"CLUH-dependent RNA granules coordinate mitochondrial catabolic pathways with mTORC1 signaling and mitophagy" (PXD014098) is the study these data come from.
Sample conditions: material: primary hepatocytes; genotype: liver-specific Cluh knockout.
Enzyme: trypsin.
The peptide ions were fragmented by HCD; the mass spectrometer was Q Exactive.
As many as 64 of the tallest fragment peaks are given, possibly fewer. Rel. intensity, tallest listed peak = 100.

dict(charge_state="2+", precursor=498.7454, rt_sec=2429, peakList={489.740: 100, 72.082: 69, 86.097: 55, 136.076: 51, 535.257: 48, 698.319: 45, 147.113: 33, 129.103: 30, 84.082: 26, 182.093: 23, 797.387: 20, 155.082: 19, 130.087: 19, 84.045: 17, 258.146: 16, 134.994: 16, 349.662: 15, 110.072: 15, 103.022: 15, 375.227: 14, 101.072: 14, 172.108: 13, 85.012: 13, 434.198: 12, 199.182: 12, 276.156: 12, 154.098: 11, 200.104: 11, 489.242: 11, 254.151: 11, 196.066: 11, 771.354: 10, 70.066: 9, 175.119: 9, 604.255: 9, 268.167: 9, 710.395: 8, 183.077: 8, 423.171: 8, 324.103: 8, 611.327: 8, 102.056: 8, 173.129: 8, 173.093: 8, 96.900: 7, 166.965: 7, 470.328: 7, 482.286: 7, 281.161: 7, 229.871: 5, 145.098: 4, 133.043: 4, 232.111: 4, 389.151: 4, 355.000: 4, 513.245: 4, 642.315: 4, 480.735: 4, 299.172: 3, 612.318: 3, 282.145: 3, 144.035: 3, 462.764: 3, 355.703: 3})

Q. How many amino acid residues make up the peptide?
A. Residues: 8.

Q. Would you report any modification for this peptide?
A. Yes, the following: carbamidomethylation on C5.

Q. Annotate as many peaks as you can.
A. {"72.082": "imm(V)", "84.045": "imm(E-H2O)", "84.082": "imm(K-NH3)", "101.072": "a1", "102.056": "imm(E)", "129.103": "y1-H2O", "130.087": "y1-NH3", "133.043": "imm(C(cam))", "136.076": "imm(Y)", "147.113": "y1", "172.108": "a2", "182.093": "b2-H2O", "183.077": "b2-NH3", "200.104": "b2", "258.146": "y2-H2O", "276.156": "y2", "281.161": "b3-H2O", "282.145": "b3-NH3", "299.172": "b3", "324.103": "internal YC[Carbamidomethyl]", "349.662": "y5++", "375.227": "y3", "389.151": "internal C[Carbamidomethyl]VE", "423.171": "internal VYC[Carbamidomethyl]", "489.740": "precursor-H2O++", "535.257": "y4", "604.255": "b5-H2O", "698.319": "y5", "797.387": "y6"}

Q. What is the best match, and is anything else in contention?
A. QAVYC[Carbamidomethyl]VEK (prob. 0.99)

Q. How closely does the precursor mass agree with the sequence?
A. The calculated m/z is 498.7446, so the error is +1.6 ppm.

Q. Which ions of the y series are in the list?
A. y1, y2, y3, y4, y5 and y6.

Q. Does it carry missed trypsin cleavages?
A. No.